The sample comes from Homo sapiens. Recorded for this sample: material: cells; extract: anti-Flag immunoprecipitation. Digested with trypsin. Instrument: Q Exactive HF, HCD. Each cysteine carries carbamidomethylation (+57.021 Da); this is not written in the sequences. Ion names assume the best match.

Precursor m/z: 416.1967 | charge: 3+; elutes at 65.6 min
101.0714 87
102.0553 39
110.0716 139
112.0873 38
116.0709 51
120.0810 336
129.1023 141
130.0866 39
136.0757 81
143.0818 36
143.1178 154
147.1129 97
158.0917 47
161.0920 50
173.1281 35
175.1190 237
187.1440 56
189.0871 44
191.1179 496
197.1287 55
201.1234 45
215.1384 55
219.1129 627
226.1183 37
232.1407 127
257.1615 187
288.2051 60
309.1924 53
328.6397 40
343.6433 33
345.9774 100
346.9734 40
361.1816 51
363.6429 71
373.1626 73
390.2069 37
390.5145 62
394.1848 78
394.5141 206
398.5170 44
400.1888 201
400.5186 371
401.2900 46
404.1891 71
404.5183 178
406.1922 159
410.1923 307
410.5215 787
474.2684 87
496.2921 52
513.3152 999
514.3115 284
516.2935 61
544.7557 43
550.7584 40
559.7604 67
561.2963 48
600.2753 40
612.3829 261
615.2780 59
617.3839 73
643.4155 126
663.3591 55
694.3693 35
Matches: none found
Observed mass: 1245.568 Da